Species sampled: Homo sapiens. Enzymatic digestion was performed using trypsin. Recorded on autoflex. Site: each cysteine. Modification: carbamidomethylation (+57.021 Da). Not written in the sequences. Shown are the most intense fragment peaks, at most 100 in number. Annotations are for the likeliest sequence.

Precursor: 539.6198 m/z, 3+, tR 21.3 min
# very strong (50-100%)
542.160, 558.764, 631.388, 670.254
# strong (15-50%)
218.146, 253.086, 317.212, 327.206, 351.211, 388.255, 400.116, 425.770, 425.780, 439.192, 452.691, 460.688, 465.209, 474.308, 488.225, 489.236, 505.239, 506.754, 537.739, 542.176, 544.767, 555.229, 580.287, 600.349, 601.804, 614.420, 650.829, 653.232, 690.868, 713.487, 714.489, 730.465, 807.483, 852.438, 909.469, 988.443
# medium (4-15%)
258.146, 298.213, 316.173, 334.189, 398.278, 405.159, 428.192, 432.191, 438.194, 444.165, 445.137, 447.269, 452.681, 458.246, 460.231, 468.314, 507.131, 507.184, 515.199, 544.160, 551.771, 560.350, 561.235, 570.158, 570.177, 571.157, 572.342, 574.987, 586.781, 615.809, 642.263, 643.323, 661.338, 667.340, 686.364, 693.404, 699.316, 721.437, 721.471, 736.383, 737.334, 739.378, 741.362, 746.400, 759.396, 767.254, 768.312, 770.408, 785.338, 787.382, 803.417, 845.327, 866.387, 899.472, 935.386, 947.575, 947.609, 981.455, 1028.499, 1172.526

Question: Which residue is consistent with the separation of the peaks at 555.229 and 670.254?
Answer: Subtraction gives 115.025, which matches the residue mass of aspartate (D) (115.027).

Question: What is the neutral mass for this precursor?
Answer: Using (m/z − 1.00728) × 3, the mass is 1615.838 Da.

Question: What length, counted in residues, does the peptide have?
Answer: Length: 14 residues.

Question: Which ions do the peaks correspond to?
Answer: 218.146 is y2+, 317.212 is y3+, 388.255 is y4+, 614.420 is y6+, 713.487 is y7+, 425.780 is y8++, 947.609 is y9+, 474.308 is y9++, 600.349 is y11++, 555.229 is b4+, 670.254 is b5+, 452.691 is b7++, 558.764 is b9++, 650.829 is b11++, 736.383 is y13-NH3++, 653.232 is b5-NH3+, 642.263 is a5+, 298.213 is LLA internal, 334.189 is PHV internal, 447.269 is PHVL internal, 560.350 is PHVLL internal, 631.388 is PHVLLA internal

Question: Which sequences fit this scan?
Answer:
  KCEHDPHVLLAVAK | high, 99%

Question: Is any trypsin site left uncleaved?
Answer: 1 missed, following K1.

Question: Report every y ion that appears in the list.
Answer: y2, y3, y4, y6, y7, y8, y9 and y11.

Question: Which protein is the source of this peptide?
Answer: Pre-mRNA-processing factor 6 (PRPF6, O94906), residues 836 to 849.

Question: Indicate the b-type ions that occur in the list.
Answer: b4, b5, b7, b9 and b11.